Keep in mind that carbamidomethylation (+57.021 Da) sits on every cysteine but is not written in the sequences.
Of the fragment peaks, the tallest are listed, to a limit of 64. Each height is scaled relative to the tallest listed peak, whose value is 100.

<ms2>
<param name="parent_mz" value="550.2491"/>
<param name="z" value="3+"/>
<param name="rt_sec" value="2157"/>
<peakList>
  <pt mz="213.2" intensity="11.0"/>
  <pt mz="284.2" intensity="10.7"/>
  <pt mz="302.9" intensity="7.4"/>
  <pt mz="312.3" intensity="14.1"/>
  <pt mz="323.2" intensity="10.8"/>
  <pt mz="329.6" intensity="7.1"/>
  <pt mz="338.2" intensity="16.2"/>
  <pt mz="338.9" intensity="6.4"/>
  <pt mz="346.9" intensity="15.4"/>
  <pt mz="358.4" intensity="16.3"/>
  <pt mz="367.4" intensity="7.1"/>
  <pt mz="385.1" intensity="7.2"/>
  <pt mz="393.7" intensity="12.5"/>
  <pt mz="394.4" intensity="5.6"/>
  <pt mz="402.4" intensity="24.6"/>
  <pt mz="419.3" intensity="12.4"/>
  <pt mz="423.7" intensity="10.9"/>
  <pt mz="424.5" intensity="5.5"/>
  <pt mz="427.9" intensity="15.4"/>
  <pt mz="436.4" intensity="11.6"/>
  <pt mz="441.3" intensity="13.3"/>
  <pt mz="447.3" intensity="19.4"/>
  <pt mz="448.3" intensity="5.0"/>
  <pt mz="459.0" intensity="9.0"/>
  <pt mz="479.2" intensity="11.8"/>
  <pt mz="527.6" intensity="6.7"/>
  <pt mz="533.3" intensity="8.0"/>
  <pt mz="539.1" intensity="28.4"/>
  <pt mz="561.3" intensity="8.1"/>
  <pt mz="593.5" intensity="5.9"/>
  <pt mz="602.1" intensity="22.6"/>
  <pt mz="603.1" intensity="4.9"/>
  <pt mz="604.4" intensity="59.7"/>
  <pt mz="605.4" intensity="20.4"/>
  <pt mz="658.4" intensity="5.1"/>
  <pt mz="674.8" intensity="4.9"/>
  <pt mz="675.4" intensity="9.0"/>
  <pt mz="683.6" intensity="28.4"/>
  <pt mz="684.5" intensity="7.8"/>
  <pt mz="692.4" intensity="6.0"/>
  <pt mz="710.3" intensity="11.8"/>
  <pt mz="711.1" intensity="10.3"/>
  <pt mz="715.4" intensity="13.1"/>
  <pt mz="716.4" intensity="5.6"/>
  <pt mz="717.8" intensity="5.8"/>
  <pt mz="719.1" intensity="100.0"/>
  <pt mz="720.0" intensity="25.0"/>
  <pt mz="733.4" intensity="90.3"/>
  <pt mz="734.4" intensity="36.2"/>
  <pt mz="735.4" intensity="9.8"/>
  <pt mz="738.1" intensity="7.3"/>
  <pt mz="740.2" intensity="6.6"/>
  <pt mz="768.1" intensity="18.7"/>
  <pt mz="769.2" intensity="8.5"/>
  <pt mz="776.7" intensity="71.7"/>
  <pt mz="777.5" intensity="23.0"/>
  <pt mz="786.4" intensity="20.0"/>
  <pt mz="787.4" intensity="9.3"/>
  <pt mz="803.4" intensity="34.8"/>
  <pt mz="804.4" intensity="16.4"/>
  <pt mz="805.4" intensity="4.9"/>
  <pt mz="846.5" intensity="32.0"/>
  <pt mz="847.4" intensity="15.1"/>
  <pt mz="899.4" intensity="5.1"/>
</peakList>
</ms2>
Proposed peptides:
* PDAYNNQIEYEHR (near certain, 99%)
Modified residues: none
Monoisotopic mass: 1647.7277 Da
Mass error: -1.4 ppm
Matched intensity: 68%
Bonds covered: 12 of 12
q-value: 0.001
Organism: Homo sapiens
Neutral mass: 1647.725 Da
Order not shown by the fragments: none
Peak identities: 213.2 b2, 284.2 b3, 302.9 y4^2, 312.3 y2, 338.2 b6^2, 367.4 y5^2, 402.4 b7^2, 419.3 a4, 423.7 y6^2, 441.3 y3, 447.3 b4, 448.3 b4 isotope, 459.0 b8^2, 533.3 a5, 561.3 b5, 602.1 y9^2, 604.4 y4, 605.4 y4 isotope, 658.4 b6-17, 675.4 b6, 683.6 y10^2, 715.4 y5-18, 719.1 y11^2, 733.4 y5, 734.4 y5 isotope, 738.1 b12^2, 776.7 y12^2, 803.4 b7, 804.4 b7 isotope, 846.5 y6, 847.4 y6 isotope, 899.4 b8-17

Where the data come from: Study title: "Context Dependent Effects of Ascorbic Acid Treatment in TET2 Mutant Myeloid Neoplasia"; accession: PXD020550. The sample comes from Homo sapiens. Digestion was done with trypsin. Mass spectrometer: LTQ Orbitrap Elite. Fragmentation method: CID. Fragment tolerance: 0.5 m/z.